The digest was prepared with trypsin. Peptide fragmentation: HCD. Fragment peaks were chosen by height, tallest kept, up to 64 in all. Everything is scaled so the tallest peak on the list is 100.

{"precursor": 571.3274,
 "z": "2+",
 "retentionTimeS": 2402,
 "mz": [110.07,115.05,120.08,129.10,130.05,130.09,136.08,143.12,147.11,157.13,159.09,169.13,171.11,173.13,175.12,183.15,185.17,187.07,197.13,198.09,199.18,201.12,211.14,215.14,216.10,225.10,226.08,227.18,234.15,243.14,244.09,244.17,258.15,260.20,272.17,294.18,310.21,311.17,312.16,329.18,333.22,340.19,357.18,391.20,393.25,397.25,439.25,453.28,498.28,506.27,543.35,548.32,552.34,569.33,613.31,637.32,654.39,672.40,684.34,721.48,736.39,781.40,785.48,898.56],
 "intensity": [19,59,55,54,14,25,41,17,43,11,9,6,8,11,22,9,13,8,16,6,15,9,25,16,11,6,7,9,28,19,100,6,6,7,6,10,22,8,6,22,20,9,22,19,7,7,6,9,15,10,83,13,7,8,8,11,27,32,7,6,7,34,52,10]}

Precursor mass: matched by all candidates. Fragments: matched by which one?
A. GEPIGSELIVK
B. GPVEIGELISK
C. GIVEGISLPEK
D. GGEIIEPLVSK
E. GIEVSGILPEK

D

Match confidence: very strong, 99%
Identified fragments:
115.05 b2
129.10 y1-H2O
130.09 y1-NH3
147.11 y1
183.15 int(PL-CO)
187.07 int(GE)
199.18 int(II-CO)
211.14 int(PL)
215.14 int(EI-CO)
216.10 a3
226.08 b3-H2O
227.18 int(II)
234.15 y2
243.14 int(EI)
244.09 b3
310.21 int(PLV)
329.18 a4
333.22 y3
340.19 int(IEP)
357.18 b4
397.25 int(PLVS)
453.28 int(IIEP)
543.35 y5
654.39 y6-H2O
672.40 y6
785.48 y7
898.56 y8